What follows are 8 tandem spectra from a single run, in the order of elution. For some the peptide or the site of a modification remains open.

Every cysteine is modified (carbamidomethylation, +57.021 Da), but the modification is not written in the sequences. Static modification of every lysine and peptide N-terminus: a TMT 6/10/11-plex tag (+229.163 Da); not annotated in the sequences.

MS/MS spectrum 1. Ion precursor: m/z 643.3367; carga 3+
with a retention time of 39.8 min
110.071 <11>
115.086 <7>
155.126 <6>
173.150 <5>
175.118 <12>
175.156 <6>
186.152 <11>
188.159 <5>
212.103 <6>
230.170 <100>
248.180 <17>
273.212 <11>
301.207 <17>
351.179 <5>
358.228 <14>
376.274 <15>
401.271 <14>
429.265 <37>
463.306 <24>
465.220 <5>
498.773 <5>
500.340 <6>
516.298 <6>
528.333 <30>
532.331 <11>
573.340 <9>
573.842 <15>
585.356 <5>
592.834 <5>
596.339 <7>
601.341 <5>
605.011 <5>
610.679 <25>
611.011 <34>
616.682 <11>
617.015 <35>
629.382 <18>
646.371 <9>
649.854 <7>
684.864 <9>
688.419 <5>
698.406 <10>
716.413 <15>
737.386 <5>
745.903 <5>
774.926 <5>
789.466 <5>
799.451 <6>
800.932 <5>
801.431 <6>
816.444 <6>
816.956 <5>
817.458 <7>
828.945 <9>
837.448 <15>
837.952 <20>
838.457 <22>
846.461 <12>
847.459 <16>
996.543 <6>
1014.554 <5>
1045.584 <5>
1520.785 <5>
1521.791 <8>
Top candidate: AGAVTSTPNRNS(+79.97)SK (0.95)
Elemental formula: C71[13C]8H137N22[15N]2O29P
Monoisotopic mass: 1926.9930 Da
Measured neutral mass: 1926.988 Da
Peak assignments: y1 at 376.27 | y2 at 463.31 | b1 at 301.21 | b2 at 358.23 | b3 at 429.27 | b4 at 528.33 | b5 at 629.38 | b6 at 716.41 | b7 at 817.46 | b10++ at 592.83 | b11++ at 649.85 | y3-H3PO4 at 532.33 | y4-H3PO4 at 646.37 | b6-H2O at 698.41 | b7-H2O at 799.45 | a1 at 273.21 | a3 at 401.27 | a4 at 500.34 | a6 at 688.42 | a7 at 789.47 | precursor-H3PO4+++ at 610.68 | whole tag at 230.17 | precursor-H3PO4+++ iso1 at 611.01

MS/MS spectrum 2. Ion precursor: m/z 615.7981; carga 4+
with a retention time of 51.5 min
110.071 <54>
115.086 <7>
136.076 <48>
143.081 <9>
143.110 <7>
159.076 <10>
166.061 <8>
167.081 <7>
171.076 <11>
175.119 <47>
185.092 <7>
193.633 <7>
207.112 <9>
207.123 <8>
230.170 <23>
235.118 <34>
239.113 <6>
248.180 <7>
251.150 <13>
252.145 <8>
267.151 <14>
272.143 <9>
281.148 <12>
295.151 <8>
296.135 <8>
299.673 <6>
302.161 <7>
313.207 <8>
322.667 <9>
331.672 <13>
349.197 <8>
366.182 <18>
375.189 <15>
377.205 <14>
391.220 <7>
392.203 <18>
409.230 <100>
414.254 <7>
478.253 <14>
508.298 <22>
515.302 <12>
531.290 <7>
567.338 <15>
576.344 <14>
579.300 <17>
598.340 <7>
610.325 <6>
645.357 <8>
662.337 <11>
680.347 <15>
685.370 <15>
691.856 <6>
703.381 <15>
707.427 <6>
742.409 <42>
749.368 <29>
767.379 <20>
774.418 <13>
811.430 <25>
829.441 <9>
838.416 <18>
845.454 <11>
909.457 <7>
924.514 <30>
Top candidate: M(+15.99)TTTSAAAYGTHLS(+79.97)PHVPHR (0.99)
Elemental formula: C100[13C]4H164N30[15N]O34PS
Monoisotopic mass: 2459.1620 Da
Measured neutral mass: 2459.163 Da
Peak assignments: y1 at 175.12 | y3 at 409.23 | y4 at 508.30 | y5 at 645.36 | y6 at 742.41 | b1 at 377.21 | b2 at 478.25 | b3 at 579.30 | b4 at 680.35 | b5 at 767.38 | b6 at 838.42 | b7 at 909.46 | y2-NH3 at 295.15 | y3-H2O at 391.22 | y3-NH3 at 392.20 | y7-H3PO4 at 811.43 | y8-H3PO4 at 924.51 | y9-H3PO4++ at 531.29 | y11-H3PO4++ at 610.33 | y12-H3PO4++ at 691.86 | b2-CH4SO at 414.25 | b3-CH4SO at 515.30 | b4-H2O at 662.34 | b5-CH4SO at 703.38 | b5-H2O at 749.37 | b6-CH4SO at 774.42 | b7-CH4SO at 845.45 | AA-CO internal at 115.09 | AA internal at 143.08 | SA internal at 159.08 | PH-CO internal at 207.12 | PH internal at 235.12 | TH internal at 239.11 | HL internal at 251.15 | GTH internal at 296.14 | imm H at 110.07 | imm Y at 136.08 | whole tag at 230.17

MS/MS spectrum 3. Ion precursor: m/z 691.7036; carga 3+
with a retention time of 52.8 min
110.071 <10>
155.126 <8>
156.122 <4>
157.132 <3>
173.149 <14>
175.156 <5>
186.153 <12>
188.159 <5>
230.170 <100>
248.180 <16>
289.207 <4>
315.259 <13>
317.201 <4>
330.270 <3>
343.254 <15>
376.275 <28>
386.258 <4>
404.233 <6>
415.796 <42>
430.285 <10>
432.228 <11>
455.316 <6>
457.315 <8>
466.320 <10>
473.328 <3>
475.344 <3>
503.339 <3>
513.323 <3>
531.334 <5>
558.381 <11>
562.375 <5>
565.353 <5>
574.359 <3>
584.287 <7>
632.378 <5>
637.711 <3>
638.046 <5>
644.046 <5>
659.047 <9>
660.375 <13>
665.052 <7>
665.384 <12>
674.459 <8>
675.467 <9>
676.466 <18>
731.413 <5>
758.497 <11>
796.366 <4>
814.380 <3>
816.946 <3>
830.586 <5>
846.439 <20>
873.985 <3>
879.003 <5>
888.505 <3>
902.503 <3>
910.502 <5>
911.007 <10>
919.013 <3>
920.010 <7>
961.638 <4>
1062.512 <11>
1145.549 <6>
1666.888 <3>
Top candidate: LSTEADTDT(+79.97)PKK (0.85)
Elemental formula: C78[13C]12H153N17[15N]3O32P
Monoisotopic mass: 2072.1011 Da
Measured neutral mass: 2072.089 Da
Peak assignments: y1 at 376.28 | y3 at 830.59 | y3++ at 415.80 | b1 at 343.25 | b2 at 430.29 | b3 at 531.33 | b4 at 660.38 | b5 at 731.41 | b6 at 846.44 | b8 at 1062.51 | y4-H3PO4++ at 457.32 | y6-H3PO4++ at 565.35 | y11-H3PO4++ at 816.95 | b3-H2O at 513.32 | b9-H3PO4 at 1145.55 | a1 at 315.26 | a3 at 503.34 | a4 at 632.38 | precursor-H3PO4+++ at 659.05 | whole tag at 230.17

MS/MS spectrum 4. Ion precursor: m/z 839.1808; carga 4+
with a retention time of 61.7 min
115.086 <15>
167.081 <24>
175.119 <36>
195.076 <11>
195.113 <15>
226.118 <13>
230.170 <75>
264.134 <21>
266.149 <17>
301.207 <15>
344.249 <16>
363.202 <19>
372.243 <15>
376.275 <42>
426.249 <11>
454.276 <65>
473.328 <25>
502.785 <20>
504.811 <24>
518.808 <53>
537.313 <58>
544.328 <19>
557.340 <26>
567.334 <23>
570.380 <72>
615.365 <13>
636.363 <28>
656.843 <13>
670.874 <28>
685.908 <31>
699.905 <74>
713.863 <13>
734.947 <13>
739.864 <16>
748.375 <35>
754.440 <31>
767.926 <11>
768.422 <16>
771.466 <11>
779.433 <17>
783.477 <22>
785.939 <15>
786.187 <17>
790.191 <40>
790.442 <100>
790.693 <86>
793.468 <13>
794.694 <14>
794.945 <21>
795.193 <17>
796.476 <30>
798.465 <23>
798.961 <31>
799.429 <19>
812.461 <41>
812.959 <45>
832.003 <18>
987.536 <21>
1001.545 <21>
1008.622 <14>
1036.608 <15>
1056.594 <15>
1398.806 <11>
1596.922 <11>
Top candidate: AATAARPPAPPPAPQPPS(+79.97)PTPS(+79.97)PPRPTLAR (0.75) or AATAARPPAPPPAPQPPSPT(+79.97)PS(+79.97)PPRPTLAR (0.10)
Same sequence; the site is what is uncertain.
Measured neutral mass: 3352.694 Da
Peak assignments, taking the likeliest candidate: y1 at 175.12 | y5 at 557.34 | y8++ at 454.28 | b1 at 301.21 | b2 at 372.24 | b4 at 544.33 | b5 at 615.37 | b6 at 771.47 | b9 at 1036.61 | b9++ at 518.81 | b10++ at 567.33 | b13 at 1398.81 | b13++ at 699.91 | b15++ at 812.46 | y7-NH3 at 793.47 | y10-H3PO4++ at 537.31 | y12-H3PO4++ at 636.36 | b6-NH3 at 754.44 | b7-NH3++ at 426.25 | a2 at 344.25 | PPA internal at 266.15 | PPAP internal at 363.20 | whole tag at 230.17 | b15++ iso1 at 812.96

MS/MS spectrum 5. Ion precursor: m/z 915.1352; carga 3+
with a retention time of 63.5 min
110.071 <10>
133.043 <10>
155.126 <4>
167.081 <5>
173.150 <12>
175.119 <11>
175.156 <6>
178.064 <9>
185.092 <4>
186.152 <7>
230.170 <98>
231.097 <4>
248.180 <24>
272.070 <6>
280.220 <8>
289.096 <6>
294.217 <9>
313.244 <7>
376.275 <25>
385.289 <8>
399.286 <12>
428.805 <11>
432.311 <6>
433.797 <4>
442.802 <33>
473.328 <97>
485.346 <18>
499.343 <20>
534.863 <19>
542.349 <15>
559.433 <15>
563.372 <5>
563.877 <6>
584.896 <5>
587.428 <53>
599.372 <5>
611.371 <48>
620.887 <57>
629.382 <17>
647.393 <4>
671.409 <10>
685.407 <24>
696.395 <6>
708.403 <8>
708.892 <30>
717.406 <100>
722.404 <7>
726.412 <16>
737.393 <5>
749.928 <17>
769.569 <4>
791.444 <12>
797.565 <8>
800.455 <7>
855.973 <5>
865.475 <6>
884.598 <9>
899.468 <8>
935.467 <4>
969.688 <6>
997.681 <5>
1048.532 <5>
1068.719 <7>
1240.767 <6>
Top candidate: KPLSLAGDEETECQSS(+79.97)PK (0.70) or KPLSLAGDEET(+79.97)ECQSSPK (0.25)
Same sequence; the site is what is uncertain.
Measured neutral mass: 2742.384 Da
Peak assignments, taking the likeliest candidate: y1 at 376.28 | y2 at 473.33 | b1 at 587.43 | b1++ at 294.22 | b3 at 797.57 | b3++ at 399.29 | b4 at 884.60 | b4++ at 442.80 | b5 at 997.68 | b5++ at 499.34 | b6 at 1068.72 | b6++ at 534.86 | b7++ at 563.37 | b8 at 1240.77 | b8++ at 620.89 | b9++ at 685.41 | b10++ at 749.93 | b11++ at 800.46 | y3-H3PO4 at 542.35 | y4-H3PO4 at 629.38 | b4-H2O++ at 433.80 | b11-H2O++ at 791.44 | b12-H2O++ at 855.97 | a1 at 559.43 | a3 at 769.57 | a5 at 969.69 | ET internal at 231.10 | CQ internal at 289.10 | imm C(cam) at 133.04 | whole tag at 230.17 | b7++ iso1 at 563.88

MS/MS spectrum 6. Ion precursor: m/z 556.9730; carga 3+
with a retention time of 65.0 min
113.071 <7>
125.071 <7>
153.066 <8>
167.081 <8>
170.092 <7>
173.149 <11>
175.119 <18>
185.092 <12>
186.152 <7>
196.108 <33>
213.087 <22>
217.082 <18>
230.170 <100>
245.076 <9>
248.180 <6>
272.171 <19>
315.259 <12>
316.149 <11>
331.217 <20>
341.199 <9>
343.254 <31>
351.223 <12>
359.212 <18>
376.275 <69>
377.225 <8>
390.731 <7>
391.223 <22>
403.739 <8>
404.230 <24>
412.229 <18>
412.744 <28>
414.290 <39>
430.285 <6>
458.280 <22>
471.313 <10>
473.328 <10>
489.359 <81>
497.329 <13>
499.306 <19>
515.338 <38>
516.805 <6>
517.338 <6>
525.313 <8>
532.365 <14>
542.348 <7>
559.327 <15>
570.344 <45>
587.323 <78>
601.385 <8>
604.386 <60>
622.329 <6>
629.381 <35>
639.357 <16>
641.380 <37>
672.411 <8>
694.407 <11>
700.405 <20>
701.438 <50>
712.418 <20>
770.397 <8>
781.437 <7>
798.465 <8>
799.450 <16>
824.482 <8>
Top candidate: LATNT(+79.97)SAPDLK (0.60) or LATNTS(+79.97)APDLK (0.35)
Same sequence; the site is what is uncertain.
Measured neutral mass: 1667.897 Da
Peak assignments, taking the likeliest candidate: y1 at 376.28 | y2 at 489.36 | y3 at 604.39 | y4 at 701.44 | y4++ at 351.22 | b1 at 343.25 | b2 at 414.29 | b3 at 515.34 | b4 at 629.38 | b3-H2O at 497.33 | b5-H3PO4 at 712.42 | b6-H3PO4 at 799.45 | a1 at 315.26 | a4 at 601.39 | whole tag at 230.17

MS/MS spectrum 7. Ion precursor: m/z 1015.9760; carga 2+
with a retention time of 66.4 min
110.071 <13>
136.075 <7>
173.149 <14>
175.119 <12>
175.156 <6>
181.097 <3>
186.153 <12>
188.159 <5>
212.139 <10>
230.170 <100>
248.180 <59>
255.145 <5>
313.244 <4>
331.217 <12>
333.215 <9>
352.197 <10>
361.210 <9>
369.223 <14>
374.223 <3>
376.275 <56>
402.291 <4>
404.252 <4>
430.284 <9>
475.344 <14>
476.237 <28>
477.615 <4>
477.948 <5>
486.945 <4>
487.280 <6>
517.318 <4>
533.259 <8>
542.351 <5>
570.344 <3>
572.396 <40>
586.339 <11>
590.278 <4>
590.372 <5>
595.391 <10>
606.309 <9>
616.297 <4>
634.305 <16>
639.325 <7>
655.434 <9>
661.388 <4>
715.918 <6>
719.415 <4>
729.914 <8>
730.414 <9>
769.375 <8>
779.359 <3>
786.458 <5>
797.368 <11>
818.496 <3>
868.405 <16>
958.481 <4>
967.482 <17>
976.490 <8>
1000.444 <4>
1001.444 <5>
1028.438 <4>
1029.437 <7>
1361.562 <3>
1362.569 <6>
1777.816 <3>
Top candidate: MDGTYACSYT(+79.97)PVK (0.95)
Elemental formula: C80[13C]8H138N17[15N]2O29PS2
Monoisotopic mass: 2029.9296 Da
Measured neutral mass: 2029.937 Da
Peak assignments: y1 at 376.28 | y2 at 475.34 | y3 at 572.40 | b1 at 361.21 | b2 at 476.24 | b3 at 533.26 | b4 at 634.31 | b5 at 797.37 | b6 at 868.41 | b7 at 1028.44 | y4-H3PO4 at 655.43 | y5-H3PO4 at 818.50 | b4-H2O at 616.30 | b5-H2O at 779.36 | b10-H3PO4 at 1361.56 | a1 at 333.22 | a4 at 606.31 | a5 at 769.38 | a7 at 1000.44 | imm Y at 136.08 | whole tag at 230.17 | a7 iso1 at 1001.44

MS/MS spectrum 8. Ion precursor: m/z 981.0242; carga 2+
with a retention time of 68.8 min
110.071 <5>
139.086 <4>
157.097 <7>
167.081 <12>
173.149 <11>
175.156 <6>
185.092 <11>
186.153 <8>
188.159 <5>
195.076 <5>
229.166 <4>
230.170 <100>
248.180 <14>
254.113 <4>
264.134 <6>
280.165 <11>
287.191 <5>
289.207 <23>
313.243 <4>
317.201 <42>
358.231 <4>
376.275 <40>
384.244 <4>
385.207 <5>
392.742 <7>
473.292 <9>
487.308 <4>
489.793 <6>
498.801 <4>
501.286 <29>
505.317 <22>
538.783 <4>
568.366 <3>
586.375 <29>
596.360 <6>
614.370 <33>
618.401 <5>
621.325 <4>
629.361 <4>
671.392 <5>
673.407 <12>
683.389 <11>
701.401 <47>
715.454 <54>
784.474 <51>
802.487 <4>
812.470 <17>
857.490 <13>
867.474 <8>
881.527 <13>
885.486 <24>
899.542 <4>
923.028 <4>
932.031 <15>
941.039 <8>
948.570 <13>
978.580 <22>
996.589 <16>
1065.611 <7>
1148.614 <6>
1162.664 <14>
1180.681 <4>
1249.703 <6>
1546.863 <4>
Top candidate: SPSLSPSPPS(+79.97)PLEK (0.85) or SPSLSPS(+79.97)PPSPLEK (0.15)
Same sequence; the site is what is uncertain.
Elemental formula: C79[13C]8H144N17[15N]2O29P
Monoisotopic mass: 1960.0324 Da
Measured neutral mass: 1960.034 Da
Peak assignments, taking the likeliest candidate: y1 at 376.28 | y2 at 505.32 | y3 at 618.40 | y4 at 715.45 | y7++ at 538.78 | b1 at 317.20 | b3 at 501.29 | b4 at 614.37 | b5 at 701.40 | b7 at 885.49 | y2-H2O at 487.31 | y5-H3PO4 at 784.47 | y6-H3PO4 at 881.53 | y7-H3PO4 at 978.58 | y7-H3PO4++ at 489.79 | y8-H3PO4 at 1065.61 | y9-H3PO4 at 1162.66 | y10-H3PO4 at 1249.70 | y13-H3PO4 at 1546.86 | b4-H2O at 596.36 | b5-H2O at 683.39 | b7-H2O at 867.47 | b10-H3PO4 at 1148.61 | a1 at 289.21 | a3 at 473.29 | a4 at 586.38 | a5 at 673.41 | a7 at 857.49 | precursor-H3PO4++ at 932.03 | PS-CO internal at 157.10 | PS-H2O internal at 167.08 | PS internal at 185.09 | PSLS internal at 385.21 | whole tag at 230.17

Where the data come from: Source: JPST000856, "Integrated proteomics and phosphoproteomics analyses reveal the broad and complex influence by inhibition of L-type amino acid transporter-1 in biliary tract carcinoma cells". Source organism: Homo sapiens. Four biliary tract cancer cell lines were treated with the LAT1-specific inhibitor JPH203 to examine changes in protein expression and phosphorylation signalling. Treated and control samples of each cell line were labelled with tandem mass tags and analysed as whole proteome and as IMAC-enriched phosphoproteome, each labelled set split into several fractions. The sample: strain: HuCCT1; material: biliary tract cancer cells; extract: IMAC phosphopeptide enrichment. Cleavage enzyme: trypsin. The peptides were measured on Q Exactive.